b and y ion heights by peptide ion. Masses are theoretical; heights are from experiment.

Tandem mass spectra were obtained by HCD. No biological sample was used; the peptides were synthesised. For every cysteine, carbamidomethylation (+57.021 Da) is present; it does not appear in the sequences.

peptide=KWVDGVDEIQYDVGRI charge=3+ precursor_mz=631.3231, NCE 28
[132.102, 4] (y1+)
[288.203, 3] (y2+)
[315.182, 1] (b2+)
[343.187, 1] (b6++)
[345.224, 32] (y3+)
[361.695, 7] (y6++)
[400.701, 4] (b7++)
[414.250, 9] (b3+)
[425.725, 5] (y7++)
[444.293, 43] (y4+)
[465.222, 11] (b8++)
[482.267, 2] (y8++)
[521.764, 3] (b9++)
[529.277, 9] (b4+)
[559.320, 57] (y5+)
[585.793, 2] (b10++)
[586.298, 8] (b5+)
[685.367, 21] (b6+)
[722.383, 100] (y6+)
[774.372, 1] (b13++)
[800.394, 24] (b7+)
[850.442, 62] (y7+)
[880.934, 3] (b15++)
[929.436, 77] (b8+)
[963.526, 5] (y8+)
[1042.520, 26] (b9+)
[1170.579, 9] (b10+)
[1207.595, 1] (y10+)

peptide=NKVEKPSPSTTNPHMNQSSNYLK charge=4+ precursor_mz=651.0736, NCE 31
[147.113, 71] (y1+)
[243.145, 59] (b2+)
[260.197, 27] (y2+)
[342.214, 44] (b3+)
[423.260, 9] (y3+)
[471.256, 29] (b4+)
[506.595, 12] (b14+++)
[542.758, 9] (y9++)
[550.275, 8] (b15+++)
[588.290, 6] (b16+++)
[599.351, 12] (b5+)
[606.953, 57] (y16+++)
[611.288, 27] (y10++)
[624.335, 13] (y5+)
[635.964, 6] (y17+++)
[642.333, 82] (b12++)
[659.814, 62] (y11++)
[659.986, 12] (b18+++)
[668.314, 17] (y18+++)
[690.859, 6] (b13++)
[711.013, 35] (y19+++)
[711.367, 58] (y6+)
[716.836, 10] (y12++)
[727.011, 8] (b20+++)
[754.027, 14] (y20+++)
[759.389, 7] (b14++)
[767.359, 27] (y13++)
[781.366, 24] (b21+++)
[783.436, 19] (b7+)
[787.050, 65] (y21+++)
[817.883, 31] (y14++)
[839.426, 14] (y7+)
[861.399, 42] (y15++)
[909.926, 100] (y16++)
[945.960, 7] (b17++)
[953.442, 74] (y17++)
[953.469, 74] (y8+)
[1001.968, 91] (y18++)
[1084.509, 49] (y9+)
[1090.013, 27] (b20++)
[1171.545, 8] (b21++)
[1221.568, 9] (y10+)
[1318.621, 19] (y11+)

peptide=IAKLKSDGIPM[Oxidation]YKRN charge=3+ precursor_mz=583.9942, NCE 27
[133.061, 11] (y1+)
[185.128, 8] (b2+)
[289.162, 3] (y2+)
[313.223, 4] (b3+)
[412.708, 100] (y6++)
[426.307, 8] (b4+)
[463.787, 10] (b9++)
[497.761, 9] (y8++)
[580.320, 5] (y4+)
[598.790, 10] (y10++)
[662.838, 17] (y11++)
[719.380, 17] (y12++)
[727.356, 4] (y5+)
[756.461, 5] (b7+)
[783.427, 10] (y13++)
[813.483, 9] (b8+)
[818.946, 9] (y14++)
[824.408, 28] (y6+)
[926.567, 28] (b9+)

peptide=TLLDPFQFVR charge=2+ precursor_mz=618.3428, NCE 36
[175.119, 14] (y1+)
[215.139, 37] (b2+)
[397.221, 11] (y6++)
[421.256, 4] (y3+)
[549.314, 5] (y4+)
[696.383, 6] (y5+)
[793.436, 100] (y6+)
[908.462, 18] (y7+)
[1021.547, 13] (y8+)